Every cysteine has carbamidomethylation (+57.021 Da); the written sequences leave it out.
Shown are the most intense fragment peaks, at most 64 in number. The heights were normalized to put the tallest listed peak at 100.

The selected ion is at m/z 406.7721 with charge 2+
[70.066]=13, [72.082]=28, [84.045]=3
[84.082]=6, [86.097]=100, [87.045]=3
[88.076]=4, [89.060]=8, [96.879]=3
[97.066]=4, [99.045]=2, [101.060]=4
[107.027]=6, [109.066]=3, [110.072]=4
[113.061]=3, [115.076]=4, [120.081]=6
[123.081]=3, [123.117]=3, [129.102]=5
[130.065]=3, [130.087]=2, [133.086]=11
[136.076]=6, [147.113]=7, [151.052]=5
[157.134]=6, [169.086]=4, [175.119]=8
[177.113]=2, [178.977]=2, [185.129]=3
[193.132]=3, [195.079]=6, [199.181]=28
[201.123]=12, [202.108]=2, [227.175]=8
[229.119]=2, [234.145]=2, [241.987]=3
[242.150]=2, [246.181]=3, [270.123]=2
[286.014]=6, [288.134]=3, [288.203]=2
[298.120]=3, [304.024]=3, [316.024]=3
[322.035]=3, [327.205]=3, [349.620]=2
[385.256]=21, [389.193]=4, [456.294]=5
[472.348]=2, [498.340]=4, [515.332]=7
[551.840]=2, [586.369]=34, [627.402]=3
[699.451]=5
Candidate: LLANLIR (probable)
Chemical formula: C37H69N11O9; Theoretical neutral mass: 811.5280 Da; Error: +2.1 ppm; Matched intensity: 44%; Cleavages seen: 5 of 6; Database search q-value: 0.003; Protein match: Exosome complex exonuclease RRP6 (RRP6, Q12149); Protein positions: 500-506; Organism: Saccharomyces cerevisiae; Precursor neutral mass: 811.530 Da; Order taken from the database: N4-L5
Explained peaks: 175.119 = y1, 288.203 = y2, 515.332 = y4, 586.369 = y5, 699.451 = y6, 227.175 = b2, 199.181 = a2, 157.134 = internal LA-CO, 185.129 = internal LA, 86.097 = imm. L/I

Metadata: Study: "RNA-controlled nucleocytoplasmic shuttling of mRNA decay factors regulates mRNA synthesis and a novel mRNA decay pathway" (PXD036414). Source species: Saccharomyces cerevisiae. Digestion of the proteins employed trypsin. Instrument: Q Exactive; fragmentation: HCD.